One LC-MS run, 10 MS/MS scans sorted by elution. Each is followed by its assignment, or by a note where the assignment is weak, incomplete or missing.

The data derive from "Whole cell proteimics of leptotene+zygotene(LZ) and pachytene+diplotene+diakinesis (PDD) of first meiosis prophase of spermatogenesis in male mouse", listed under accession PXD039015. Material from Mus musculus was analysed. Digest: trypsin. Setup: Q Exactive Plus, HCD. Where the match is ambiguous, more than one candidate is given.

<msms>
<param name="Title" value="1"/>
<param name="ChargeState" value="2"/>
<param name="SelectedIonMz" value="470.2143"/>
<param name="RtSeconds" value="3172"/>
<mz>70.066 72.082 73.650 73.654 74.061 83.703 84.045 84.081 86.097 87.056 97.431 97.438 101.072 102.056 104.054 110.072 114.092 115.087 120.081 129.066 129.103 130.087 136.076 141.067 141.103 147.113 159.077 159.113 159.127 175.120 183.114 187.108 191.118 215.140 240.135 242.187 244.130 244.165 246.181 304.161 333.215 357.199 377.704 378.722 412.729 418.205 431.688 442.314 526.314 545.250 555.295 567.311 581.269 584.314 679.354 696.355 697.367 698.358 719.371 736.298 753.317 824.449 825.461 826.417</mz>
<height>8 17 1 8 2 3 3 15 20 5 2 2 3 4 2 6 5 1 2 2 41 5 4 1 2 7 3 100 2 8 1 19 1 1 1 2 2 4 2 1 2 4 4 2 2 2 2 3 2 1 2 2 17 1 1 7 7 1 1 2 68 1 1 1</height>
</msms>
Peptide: SVGDYNER [99%]
Peak labels: 175.120 y1, 304.161 y2, 418.205 y3, 581.269 y4, 753.317 y6, 187.108 b2, 244.130 b3, 736.298 y6-NH3, 159.113 a2, 72.082 immonium V, 84.045 immonium E-H2O, 87.056 immonium N, 102.056 immonium E, 136.076 immonium Y

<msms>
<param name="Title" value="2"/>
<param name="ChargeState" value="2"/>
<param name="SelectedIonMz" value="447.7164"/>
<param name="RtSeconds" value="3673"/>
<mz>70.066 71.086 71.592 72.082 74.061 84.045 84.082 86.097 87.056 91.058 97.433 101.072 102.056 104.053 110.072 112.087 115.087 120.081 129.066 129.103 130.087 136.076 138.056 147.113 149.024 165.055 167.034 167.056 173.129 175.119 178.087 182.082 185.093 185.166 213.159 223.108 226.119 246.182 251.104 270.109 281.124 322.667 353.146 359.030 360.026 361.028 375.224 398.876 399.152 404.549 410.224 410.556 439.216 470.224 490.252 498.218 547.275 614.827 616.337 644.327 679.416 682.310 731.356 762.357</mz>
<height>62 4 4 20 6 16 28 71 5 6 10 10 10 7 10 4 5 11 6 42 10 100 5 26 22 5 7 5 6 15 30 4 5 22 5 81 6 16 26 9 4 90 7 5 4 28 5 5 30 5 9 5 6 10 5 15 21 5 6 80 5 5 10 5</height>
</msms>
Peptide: YSPGDEVK [99%]
Peak labels: 147.113 y1, 246.182 y2, 375.224 y3, 490.252 y4, 547.275 y5, 644.327 y6, 322.667 y6(2+), 731.356 y7, 251.104 b2, 129.103 y1-H2O, 130.087 y1-NH3, 223.108 a2, 185.093 int. SP, 270.109 int. PGD, 399.152 int. PGDE, 498.218 int. PGDEV, 70.066 immonium P, 72.082 immonium V, 84.045 immonium E-H2O, 84.082 immonium K-NH3, 102.056 immonium E, 136.076 immonium Y

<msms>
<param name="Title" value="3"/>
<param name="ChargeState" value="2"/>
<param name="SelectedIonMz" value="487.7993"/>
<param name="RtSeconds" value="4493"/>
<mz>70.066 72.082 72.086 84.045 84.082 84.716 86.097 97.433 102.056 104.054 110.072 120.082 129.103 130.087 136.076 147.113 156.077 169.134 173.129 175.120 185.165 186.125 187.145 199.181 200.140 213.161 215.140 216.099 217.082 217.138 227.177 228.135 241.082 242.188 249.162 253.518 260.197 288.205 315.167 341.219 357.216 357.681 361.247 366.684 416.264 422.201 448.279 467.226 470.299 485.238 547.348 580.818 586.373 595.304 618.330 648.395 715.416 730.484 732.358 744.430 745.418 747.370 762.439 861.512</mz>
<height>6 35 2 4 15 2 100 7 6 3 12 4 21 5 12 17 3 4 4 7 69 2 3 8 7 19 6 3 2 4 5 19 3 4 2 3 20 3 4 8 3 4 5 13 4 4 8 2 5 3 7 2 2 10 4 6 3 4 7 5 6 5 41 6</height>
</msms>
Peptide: LVNTVSTLK [99%]
Peak labels: 147.113 y1, 260.197 y2, 361.247 y3, 448.279 y4, 547.348 y5, 648.395 y6, 762.439 y7, 861.512 y8, 213.161 b2, 129.103 y1-H2O, 130.087 y1-NH3, 242.188 y2-H2O, 744.430 y7-H2O, 745.418 y7-NH3, 185.165 a2, 187.145 int. TL-CO, 215.140 int. TL, 216.099 int. NT, 315.167 int. VNT, 72.082 immonium V, 84.082 immonium K-NH3, 86.097 immonium L/I

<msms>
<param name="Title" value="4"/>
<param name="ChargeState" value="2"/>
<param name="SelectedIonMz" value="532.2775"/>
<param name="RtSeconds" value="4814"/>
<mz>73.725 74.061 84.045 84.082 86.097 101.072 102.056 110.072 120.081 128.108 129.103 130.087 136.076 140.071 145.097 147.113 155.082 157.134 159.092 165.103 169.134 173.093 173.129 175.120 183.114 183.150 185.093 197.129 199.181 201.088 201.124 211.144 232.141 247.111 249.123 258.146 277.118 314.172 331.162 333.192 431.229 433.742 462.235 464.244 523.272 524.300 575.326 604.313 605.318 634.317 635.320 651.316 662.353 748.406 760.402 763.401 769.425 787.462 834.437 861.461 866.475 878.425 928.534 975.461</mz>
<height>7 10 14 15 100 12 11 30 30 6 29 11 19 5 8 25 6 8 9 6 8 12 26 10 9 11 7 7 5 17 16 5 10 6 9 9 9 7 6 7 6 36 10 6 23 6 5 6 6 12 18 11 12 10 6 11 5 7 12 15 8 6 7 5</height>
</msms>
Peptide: QTATSLWEK [99%]
Peak labels: 147.113 y1, 462.235 y3, 575.326 y4, 662.353 y5, 763.401 y6, 834.437 y7, 129.103 y1-H2O, 130.087 y1-NH3, 258.146 y2-H2O, 101.072 a1, 523.272 parent-H2O(2+), 74.061 immonium T, 84.045 immonium E-H2O, 84.082 immonium K-NH3, 86.097 immonium L/I, 102.056 immonium E, 159.092 immonium W

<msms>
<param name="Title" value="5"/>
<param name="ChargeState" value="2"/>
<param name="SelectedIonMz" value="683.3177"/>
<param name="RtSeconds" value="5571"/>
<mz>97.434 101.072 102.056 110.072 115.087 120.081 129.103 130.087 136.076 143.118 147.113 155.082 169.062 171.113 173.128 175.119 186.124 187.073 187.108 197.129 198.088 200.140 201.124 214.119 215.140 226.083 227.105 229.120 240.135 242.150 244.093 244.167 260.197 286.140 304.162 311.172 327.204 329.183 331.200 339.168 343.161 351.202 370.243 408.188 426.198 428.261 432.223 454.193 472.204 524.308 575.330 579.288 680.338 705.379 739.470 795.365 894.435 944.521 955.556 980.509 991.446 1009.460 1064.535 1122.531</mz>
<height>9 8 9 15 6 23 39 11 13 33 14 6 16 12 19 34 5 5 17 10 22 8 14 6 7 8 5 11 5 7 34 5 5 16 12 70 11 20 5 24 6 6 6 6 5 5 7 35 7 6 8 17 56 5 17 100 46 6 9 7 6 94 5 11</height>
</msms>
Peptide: EGGIDVDTFQER [99%]
Peak labels: 175.119 y1, 304.162 y2, 432.223 y3, 579.288 y4, 680.338 y5, 795.365 y6, 894.435 y7, 1009.460 y8, 187.073 b2, 244.093 b3, 472.204 b5, 991.446 y8-H2O, 169.062 b2-H2O, 226.083 b3-H2O, 339.168 b4-H2O, 454.193 b5-H2O, 102.056 a1, 143.118 int. GI-CO, 171.113 int. GI, 201.124 int. ID-CO, 229.120 int. ID, 286.140 int. GID, 343.161 int. GGID, 101.072 immonium Q, 120.081 immonium F

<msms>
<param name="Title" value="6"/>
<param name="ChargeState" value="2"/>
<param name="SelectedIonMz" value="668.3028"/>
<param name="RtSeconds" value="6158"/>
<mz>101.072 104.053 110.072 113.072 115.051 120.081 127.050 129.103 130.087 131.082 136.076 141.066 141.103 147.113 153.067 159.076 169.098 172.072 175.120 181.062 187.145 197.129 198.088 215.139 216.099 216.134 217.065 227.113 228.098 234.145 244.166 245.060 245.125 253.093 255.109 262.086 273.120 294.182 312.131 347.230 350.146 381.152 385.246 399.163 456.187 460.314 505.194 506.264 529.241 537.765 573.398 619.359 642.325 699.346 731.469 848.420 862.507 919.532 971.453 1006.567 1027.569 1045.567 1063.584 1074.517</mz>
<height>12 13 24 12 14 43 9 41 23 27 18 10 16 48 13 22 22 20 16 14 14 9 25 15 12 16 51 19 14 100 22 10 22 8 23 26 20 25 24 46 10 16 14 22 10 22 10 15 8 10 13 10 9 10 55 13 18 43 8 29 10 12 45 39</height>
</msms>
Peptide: M[Oxidation]NPEYDYLFK [90%]
Peak labels: 147.113 y1, 294.182 y2, 848.420 y6, 1074.517 y8, 537.765 y8(2+), 262.086 b2, 129.103 y1-H2O, 130.087 y1-NH3, 198.088 b2-CH4SO, 245.060 b2-NH3, 505.194 int. PEYD, 104.053 immonium M, 120.081 immonium F, 136.076 immonium Y

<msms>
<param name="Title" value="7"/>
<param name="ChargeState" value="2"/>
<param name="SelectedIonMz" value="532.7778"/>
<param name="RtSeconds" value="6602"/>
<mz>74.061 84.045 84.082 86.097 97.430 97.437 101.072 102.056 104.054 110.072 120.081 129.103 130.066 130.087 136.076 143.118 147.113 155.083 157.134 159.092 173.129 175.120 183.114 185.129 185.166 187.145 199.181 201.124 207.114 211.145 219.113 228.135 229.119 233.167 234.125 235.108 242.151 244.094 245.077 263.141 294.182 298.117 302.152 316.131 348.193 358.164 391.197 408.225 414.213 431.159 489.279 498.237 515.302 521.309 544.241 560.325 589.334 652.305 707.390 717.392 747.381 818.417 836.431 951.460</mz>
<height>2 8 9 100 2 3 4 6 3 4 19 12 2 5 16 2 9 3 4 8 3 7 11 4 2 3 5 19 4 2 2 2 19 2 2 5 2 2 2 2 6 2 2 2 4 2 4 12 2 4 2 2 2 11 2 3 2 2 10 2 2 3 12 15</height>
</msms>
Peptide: LDEWLNFK [99%]
Peak labels: 147.113 y1, 294.182 y2, 408.225 y3, 521.309 y4, 707.390 y5, 836.431 y6, 951.460 y7, 229.119 b2, 358.164 b3, 544.241 b4, 129.103 y1-H2O, 130.087 y1-NH3, 391.197 y3-NH3, 818.417 y6-H2O, 201.124 a2, 228.135 int. LN, 245.077 int. DE, 298.117 int. EW-H2O, 316.131 int. EW, 414.213 int. WLN, 431.159 int. DEW, 84.045 immonium E-H2O, 84.082 immonium K-NH3, 86.097 immonium L/I, 102.056 immonium E, 120.081 immonium F, 159.092 immonium W

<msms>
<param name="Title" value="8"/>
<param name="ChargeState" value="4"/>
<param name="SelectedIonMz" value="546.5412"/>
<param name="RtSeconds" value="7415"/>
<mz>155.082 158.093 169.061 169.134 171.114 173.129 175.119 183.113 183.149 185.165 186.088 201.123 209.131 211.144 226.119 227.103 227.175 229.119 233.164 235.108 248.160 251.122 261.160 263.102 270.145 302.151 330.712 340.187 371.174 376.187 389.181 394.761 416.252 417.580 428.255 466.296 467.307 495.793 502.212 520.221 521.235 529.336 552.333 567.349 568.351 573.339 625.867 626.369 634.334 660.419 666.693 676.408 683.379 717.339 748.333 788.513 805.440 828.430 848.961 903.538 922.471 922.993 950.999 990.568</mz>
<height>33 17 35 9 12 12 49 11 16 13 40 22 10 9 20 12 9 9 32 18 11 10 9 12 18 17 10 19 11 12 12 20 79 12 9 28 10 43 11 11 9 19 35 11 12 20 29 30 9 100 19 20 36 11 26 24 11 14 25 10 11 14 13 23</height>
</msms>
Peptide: ANPGFSMLDFLSDKPFIKR [99%]
Peak labels: 175.119 y1, 660.419 y5, 330.712 y5(2+), 788.513 y6, 394.761 y6(2+), 903.538 y7, 990.568 y8, 495.793 y8(2+), 552.333 y9(2+), 625.867 y10(2+), 417.580 y10(3+), 683.379 y11(2+), 805.440 y13(2+), 848.961 y14(2+), 950.999 y16(2+), 634.334 y16(3+), 666.693 y17(3+), 186.088 b2, 169.061 b2-NH3, 158.093 a2, 155.082 int. PG, 173.129 int. LS-CO, 183.113 int. LS-H2O, 201.123 int. LS, 229.119 int. LD, 233.164 int. FL-CO, 235.108 int. FS, 261.160 int. FL, 263.102 int. DF, 302.151 int. PGF, 376.187 int. LDF, 389.181 int. PGFS, 520.221 int. PGFSM, 626.369 y10(2+) isotope

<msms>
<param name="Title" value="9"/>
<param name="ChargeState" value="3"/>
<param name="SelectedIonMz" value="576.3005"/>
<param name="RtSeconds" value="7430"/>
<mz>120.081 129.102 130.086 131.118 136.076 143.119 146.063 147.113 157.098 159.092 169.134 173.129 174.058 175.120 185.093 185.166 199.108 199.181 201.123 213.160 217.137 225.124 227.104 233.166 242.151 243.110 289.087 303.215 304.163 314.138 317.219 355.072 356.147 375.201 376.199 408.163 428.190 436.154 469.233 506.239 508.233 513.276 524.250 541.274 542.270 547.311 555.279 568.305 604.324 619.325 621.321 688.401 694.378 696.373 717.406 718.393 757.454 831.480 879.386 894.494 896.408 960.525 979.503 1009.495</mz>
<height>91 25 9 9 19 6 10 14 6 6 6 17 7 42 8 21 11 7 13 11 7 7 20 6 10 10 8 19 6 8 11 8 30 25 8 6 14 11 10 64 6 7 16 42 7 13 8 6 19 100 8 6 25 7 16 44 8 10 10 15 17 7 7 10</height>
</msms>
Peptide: ANQNIPEELVLMAER [99%]
Peak labels: 175.120 y1, 304.163 y2, 375.201 y3, 506.239 y4, 619.325 y5, 718.393 y6, 831.480 y7, 960.525 y8, 428.190 b4, 541.274 b5, 896.408 b8, 1009.495 b9, 524.250 b5-NH3, 879.386 b8-NH3, 513.276 a5, 356.147 int. PEE, 469.233 int. IPEE

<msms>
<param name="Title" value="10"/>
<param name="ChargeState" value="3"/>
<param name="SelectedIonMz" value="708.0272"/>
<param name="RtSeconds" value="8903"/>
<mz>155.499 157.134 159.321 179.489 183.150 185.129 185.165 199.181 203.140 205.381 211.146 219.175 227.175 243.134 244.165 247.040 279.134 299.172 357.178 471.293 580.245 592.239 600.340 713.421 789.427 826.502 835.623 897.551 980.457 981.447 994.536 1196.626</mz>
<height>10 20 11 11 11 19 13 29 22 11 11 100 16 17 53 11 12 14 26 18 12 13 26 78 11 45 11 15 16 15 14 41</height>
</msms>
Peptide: ILDM[Oxidation]GFADTMNAIIENLPK [55%] or ILDMGFADTM[Oxidation]NAIIENLPK [35%]
These differ only in where the modification sits.
Peak labels, assuming the first: 244.165 y2, 471.293 y4, 600.340 y5, 713.421 y6, 826.502 y7, 897.551 y8, 227.175 b2, 980.457 b9, 199.181 a2, 157.134 int. AI-CO, 183.150 int. LP-CO, 185.129 int. AI, 211.146 int. LP, 243.134 int. IE, 299.172 int. NAI, 357.178 int. IEN